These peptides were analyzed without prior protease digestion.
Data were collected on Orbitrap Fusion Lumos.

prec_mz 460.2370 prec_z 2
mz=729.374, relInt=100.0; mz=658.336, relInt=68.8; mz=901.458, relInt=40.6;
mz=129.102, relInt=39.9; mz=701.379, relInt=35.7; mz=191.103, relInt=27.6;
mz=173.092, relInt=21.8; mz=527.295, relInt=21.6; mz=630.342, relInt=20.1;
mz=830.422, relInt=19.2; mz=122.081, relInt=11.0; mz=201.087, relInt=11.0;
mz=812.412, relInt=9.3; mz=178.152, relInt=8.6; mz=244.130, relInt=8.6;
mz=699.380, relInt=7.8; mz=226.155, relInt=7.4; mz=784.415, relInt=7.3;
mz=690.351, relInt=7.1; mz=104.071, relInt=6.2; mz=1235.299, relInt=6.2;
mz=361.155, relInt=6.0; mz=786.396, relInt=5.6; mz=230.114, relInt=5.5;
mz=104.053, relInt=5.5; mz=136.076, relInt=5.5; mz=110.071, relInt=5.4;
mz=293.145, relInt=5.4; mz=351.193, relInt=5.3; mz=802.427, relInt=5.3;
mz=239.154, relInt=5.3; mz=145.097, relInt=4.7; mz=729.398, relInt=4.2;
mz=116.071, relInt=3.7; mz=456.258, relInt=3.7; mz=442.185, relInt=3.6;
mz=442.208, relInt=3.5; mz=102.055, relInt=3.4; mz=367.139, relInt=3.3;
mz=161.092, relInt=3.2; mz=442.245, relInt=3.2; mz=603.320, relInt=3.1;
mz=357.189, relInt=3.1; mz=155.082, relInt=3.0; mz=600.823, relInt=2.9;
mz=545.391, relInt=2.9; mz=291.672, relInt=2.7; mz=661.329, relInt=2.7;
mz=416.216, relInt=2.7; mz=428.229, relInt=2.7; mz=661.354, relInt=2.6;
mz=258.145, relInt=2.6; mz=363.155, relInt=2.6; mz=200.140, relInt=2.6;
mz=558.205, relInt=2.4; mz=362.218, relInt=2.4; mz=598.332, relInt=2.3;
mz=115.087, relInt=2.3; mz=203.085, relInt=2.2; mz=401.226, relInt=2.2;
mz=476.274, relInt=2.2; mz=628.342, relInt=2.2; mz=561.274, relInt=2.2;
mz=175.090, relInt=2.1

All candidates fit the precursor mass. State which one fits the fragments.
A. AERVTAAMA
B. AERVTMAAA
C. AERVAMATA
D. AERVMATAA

AERVAMATA, labeled C. b and y ions matched in the spectrum: 6 for A, 5 for B, 8 for C and 6 for D.

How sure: firm
Explained peaks: 102.055 [immonium E]; 104.053 [immonium M]; 173.092 [a(2)]; 175.090 [internal-AM-CO]; 191.103 [y(2)]; 201.087 [b(2)]; 203.085 [internal-AM]; 244.130 [y(3)-H2O]; 351.193 [y(7)-H2O²⁺]; 357.189 [b(3)]; 456.258 [b(4)]; 527.295 [b(5)]; 630.342 [a(6)]; 658.336 [b(6)]; 701.379 [y(7)-H2O]; 729.374 [b(7)]; 802.427 [a(8)]; 812.412 [b(8)-H2O]; 830.422 [b(8)]